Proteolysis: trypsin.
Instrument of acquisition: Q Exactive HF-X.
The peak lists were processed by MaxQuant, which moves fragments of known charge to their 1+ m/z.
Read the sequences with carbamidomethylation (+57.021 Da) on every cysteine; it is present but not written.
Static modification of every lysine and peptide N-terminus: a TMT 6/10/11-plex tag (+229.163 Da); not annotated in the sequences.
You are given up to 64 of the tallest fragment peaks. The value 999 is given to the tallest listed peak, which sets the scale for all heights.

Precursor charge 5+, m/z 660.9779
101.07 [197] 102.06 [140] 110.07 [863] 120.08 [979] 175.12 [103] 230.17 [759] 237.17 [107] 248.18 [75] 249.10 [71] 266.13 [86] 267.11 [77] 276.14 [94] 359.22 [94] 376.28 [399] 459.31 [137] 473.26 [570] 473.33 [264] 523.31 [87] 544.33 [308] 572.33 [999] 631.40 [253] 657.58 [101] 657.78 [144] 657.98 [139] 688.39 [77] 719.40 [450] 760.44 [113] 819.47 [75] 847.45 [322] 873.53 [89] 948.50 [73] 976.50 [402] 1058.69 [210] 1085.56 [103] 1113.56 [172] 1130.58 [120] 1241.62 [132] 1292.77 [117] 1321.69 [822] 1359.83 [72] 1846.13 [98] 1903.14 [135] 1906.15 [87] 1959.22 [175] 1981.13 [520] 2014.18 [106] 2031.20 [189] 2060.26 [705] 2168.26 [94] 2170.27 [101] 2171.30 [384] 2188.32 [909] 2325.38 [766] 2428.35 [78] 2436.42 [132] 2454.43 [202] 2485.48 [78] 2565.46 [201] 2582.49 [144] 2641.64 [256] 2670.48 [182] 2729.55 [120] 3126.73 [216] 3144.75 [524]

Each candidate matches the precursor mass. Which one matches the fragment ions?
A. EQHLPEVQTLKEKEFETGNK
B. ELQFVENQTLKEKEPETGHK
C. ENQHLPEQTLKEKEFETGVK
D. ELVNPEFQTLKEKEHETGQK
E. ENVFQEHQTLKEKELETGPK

E
The number of matched b and y ions is 2 for A, 2 for B, 4 for C, 3 for D and 25 for E.

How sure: 0.99
Peak identities: 572.33 b3, 120.08 imm F, 2188.32 y13, 110.07 imm H, 2325.38 y14, 230.17 tag ion, 2060.26 y12, 473.26 b2, 719.40 b4, 976.50 b6, 376.28 y1, 2171.30 y13-NH3, 847.45 b5, 544.33 a3, 473.33 y2, 631.40 y4, 2454.43 y15, 2565.46 y16-NH3, 101.07 imm Q, 2670.48 b16, 1959.22 y11, 1113.56 b7, 657.78 precursor-NH3^5 iso1, 2582.49 y16, 102.06 imm E, 657.98 precursor-NH3^5 iso2, 1241.62 b8, 2436.42 y15-H2O, 2729.55 y17, 760.44 y5, 237.17 y2++, 1085.56 a7, 657.58 precursor-NH3^5, 1846.13 y10, 359.22 b1, 276.14 int. FQ, 873.53 y6, 266.13 int. HQ, 2428.35 b14, 267.11 int. EH, 948.50 a6, 1359.83 y8, 249.10 int. EH-H2O